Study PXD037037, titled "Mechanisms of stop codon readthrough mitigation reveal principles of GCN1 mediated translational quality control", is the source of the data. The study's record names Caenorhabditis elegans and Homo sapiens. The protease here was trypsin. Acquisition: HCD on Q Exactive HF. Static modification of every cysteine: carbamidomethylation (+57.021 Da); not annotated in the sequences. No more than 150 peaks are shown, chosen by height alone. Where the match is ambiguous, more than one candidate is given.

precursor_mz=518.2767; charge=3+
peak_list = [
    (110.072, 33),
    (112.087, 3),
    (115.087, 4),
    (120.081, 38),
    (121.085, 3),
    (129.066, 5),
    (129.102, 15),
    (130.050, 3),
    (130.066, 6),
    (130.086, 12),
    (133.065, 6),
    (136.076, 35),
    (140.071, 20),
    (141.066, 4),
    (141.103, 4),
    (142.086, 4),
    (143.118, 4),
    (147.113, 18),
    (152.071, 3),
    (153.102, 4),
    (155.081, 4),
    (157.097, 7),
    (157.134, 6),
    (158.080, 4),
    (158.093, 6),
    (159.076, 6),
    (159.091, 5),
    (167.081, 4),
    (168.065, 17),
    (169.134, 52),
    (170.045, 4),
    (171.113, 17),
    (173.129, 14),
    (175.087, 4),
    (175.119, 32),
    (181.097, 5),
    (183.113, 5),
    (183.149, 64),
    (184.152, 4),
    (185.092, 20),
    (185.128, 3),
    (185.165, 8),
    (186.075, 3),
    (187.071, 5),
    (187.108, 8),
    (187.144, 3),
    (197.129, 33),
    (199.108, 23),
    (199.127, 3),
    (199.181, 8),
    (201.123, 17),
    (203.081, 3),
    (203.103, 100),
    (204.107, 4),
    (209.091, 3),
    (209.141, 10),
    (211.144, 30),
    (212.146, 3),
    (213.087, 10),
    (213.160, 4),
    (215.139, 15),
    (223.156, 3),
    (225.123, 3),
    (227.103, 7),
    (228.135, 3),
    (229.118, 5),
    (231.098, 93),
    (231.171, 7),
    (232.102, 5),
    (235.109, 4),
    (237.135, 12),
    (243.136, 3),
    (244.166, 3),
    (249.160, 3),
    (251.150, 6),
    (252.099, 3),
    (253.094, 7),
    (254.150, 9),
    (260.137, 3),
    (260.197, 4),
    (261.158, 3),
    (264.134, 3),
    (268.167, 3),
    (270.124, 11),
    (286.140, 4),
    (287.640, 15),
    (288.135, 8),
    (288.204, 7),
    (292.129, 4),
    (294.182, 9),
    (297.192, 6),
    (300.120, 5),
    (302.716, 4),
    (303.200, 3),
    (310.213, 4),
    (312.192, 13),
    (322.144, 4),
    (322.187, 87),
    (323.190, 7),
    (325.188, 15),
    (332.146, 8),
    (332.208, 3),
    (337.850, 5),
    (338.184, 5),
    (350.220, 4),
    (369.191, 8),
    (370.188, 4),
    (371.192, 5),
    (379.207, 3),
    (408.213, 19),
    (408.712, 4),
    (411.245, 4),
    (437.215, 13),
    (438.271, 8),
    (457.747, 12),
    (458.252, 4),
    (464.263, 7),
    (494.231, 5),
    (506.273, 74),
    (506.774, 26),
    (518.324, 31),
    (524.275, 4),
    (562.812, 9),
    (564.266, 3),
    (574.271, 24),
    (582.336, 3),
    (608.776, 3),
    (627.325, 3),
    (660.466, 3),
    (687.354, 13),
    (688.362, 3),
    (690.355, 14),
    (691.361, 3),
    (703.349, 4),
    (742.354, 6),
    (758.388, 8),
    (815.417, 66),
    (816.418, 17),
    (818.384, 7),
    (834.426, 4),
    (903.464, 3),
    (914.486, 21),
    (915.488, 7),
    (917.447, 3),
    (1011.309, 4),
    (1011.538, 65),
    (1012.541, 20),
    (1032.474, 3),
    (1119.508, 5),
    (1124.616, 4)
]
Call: TETPLPVGAIHDFR
Probability: 99%
Mods: none
Precursor error: +2.4 ppm
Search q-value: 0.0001
Residues the ladder does not order: T1-E2
Peak annotations:
y1	175.119
y2	322.187
y3	437.215
y4	574.271
y4++	287.640
y5	687.354
y6	758.388
y7	815.417
y7++	408.213
y8	914.486
y8++	457.747
y9	1011.538
y9++	506.273
y10	1124.616
y10++	562.812
b2	231.098
b3	332.146
y1-NH3	158.093
y6-NH3++	371.192
b2-H2O	213.087
b5-H2O	524.275
a2	203.103
int. GA	129.066
int. VG-CO	129.102
int. VG	157.097
int. AI-CO	157.134
int. PV-CO	169.134
int. TP-CO	171.113
int. TP-H2O	181.097
int. PL-CO	183.149
int. AI	185.128
int. PV	197.129
int. TP	199.108
int. PL	211.144
int. IH-CO	223.156
int. VGA	228.135
int. IH	251.150
int. HD	253.094
int. PVG	254.150
int. TPL-H2O	294.182
int. LPV	310.213
int. TPL	312.192
int. PVGA	325.188
int. GAIH	379.207
int. PVGAI	438.271
immonium H	110.072
immonium R-NH3	112.087
immonium F	120.081
immonium F isotope	121.085
int. PL-CO isotope	184.152
a2 isotope	204.107
int. PL isotope	212.146
b2 isotope	232.102
y2 isotope	323.190
y7++ isotope	408.712
y8++ isotope	458.252
y9++ isotope	506.774
y5 isotope	688.362
y7 isotope	816.418
y8 isotope	915.488
y9 isotope	1012.541